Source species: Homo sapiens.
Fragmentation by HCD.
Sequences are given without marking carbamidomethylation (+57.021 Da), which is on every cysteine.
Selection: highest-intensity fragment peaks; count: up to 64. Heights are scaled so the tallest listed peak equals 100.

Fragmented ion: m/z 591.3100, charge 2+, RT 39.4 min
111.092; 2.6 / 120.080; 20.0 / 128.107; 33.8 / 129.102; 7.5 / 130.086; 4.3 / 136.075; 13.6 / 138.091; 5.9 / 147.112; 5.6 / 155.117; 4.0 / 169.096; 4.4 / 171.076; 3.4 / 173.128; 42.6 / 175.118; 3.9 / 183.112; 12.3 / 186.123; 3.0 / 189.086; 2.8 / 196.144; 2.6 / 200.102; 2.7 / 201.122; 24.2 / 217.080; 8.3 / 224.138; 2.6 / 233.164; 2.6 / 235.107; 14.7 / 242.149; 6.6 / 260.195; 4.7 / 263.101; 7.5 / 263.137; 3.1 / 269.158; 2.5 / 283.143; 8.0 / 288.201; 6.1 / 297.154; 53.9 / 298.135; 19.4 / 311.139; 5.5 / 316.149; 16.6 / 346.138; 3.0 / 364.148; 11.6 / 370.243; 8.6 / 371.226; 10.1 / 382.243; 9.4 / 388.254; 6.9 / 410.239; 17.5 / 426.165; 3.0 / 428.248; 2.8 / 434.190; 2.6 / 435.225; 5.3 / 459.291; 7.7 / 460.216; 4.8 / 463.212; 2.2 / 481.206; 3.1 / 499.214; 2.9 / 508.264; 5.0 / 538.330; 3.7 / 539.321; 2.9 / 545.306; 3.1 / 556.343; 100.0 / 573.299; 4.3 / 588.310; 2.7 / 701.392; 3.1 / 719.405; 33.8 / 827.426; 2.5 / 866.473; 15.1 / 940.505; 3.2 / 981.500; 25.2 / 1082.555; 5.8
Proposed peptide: VTDFYPAQIK (prob. 99%)
Mods: none
Share of listed intensity explained: 82%
Bond coverage: 9 of 9
Observed mass: 1180.605 Da
Stretches of unproven order: none
Fragment matches:
Imm-F 120.080
y1-H2O 129.102
y1-NH3 130.086
Imm-Y 136.075
y1 147.112
int. PA 169.096
a2 173.128
b2-H2O 183.112
int. TD-CO 189.086
int. AQ 200.102
b2 201.122
int. TD 217.080
int. DF-CO 235.107
int. QI 242.149
y2 260.195
int. DF 263.101
int. FY-CO 283.143
int. PAQ 297.154
b3-H2O 298.135
int. FY 311.139
b3 316.149
int. TDF-H2O 346.138
int. TDF 364.148
y3-H2O 370.243
y3-NH3 371.226
y3 388.254
int. PAQI 410.239
int. DFY 426.165
a4 435.225
y4 459.291
int. YPAQ 460.216
b4 463.212
y5-NH3 539.321
y5 556.343
y6 719.405
y7 866.473
y8 981.500
y9 1082.555